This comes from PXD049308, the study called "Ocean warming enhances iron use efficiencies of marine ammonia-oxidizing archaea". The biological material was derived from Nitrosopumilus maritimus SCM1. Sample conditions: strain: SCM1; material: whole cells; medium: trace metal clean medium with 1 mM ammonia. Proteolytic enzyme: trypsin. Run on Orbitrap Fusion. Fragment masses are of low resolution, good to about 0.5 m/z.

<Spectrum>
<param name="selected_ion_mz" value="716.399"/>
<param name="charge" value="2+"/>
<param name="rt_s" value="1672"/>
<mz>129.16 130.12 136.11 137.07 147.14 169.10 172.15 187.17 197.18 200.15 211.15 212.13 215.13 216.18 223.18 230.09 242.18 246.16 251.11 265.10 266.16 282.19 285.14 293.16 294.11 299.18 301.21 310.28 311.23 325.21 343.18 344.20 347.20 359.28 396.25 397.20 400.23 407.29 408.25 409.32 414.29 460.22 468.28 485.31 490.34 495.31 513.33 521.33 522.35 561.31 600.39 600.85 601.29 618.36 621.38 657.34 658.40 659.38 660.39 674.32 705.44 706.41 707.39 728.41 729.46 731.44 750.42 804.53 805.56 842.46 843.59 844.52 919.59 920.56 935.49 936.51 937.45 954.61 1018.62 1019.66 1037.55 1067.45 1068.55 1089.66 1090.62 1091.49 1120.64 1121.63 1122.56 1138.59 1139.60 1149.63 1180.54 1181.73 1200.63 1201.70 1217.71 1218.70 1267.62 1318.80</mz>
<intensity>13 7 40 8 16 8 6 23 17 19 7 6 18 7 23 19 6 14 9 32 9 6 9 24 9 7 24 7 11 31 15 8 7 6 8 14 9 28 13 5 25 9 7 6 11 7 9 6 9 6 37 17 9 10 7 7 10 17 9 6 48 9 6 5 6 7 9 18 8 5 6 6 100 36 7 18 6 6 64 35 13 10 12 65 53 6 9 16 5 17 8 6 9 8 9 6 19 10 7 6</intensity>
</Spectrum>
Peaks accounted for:
y1 +K: 147.14
y2 +V: 246.16
y3 +I: 359.28
y4 +M: 490.34
y5 +Q: 618.36
y6 +S: 705.44
y7 +V: 804.53
y8 +D: 919.59
y8^2: 460.22
y9 +V: 1018.62
y10 +A: 1089.66
y11 +Q: 1217.71
y12 +T: 1318.80
b2 +IT: 215.13
b3 +Q: 343.18
b4 +A: 414.29
b5 +V: 513.33
y1-18: 129.16
y5-18: 600.39
y11-17: 1200.63
b2-18: 197.18
b3-18: 325.21
b4-18: 396.25
b4-17: 397.20
b5-18: 495.31
a2: 187.17
a5: 485.31
y6+i: 706.41
y7+i: 805.56
y8+i: 920.56
y9+i: 1019.66
y10+i: 1090.62
y11-17+i: 1201.70
y11+i: 1218.70
First choice: ITQAVDVSQMIVK (confident)
Modified residues: none; Theoretical neutral mass: 1430.7803 Da; Matched intensity: 53%; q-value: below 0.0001; Protein: DNA-binding protein (Nmar_0644, A9A3B1); Position in protein: 26-38; Measured neutral mass: 1430.783 Da